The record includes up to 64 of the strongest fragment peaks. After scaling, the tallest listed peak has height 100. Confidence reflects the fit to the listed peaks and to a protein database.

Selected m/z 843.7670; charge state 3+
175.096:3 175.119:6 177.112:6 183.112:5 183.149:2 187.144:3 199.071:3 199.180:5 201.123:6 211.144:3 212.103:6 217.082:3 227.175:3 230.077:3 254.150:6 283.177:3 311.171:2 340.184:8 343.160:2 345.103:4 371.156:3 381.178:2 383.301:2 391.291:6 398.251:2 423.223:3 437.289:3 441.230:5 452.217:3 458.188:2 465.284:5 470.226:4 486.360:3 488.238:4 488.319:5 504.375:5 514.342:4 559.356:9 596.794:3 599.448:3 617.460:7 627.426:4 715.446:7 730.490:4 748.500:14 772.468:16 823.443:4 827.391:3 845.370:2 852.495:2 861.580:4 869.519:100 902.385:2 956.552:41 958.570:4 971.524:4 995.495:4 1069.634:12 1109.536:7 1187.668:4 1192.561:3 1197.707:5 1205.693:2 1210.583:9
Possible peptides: {"VTASEPLETMGSEGALSPGGVASLLR": 0.90}
Molecular formula: C107H181N29O39S
Calculated monoisotopic mass: 2528.2792 Da
Precursor error: -0.0 ppm
Intensity explained: 61%
Protein: Complement C4-B (C4b, P01029)
Species: Mus musculus
Labelled peaks:
- y1, 175.119
- b2-H2O, 183.112
- internal-PL-CO, 183.149
- internal-SE-H2O, 199.071
- internal-LL-CO, 199.180
- b2, 201.123
- internal-PL, 211.144
- internal-PGG, 212.103
- internal-SE, 217.082
- internal-LL, 227.175
- b3-H2O, 254.150
- internal-PGGV, 311.171
- internal-EPL, 340.184
- b5-H2O, 470.226
- b5, 488.238
- y4, 488.319
- y5, 559.356
- y7, 715.446
- y8, 772.468
- y9-NH3, 852.495
- y9, 869.519
- y10, 956.552
- y11, 1069.634

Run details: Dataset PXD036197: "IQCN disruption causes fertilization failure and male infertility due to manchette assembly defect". Taxonomy: Mus musculus. Experimental condition: strain: C57BL/6J; material: testis; time: 8 weeks of age; extract: calmodulin immunoprecipitation eluate. The proteins had been digested by trypsin. Instrument for these spectra: Q Exactive HF. Processing: isotope clusters collapsed and converted to charge 1; other peaks left as measured.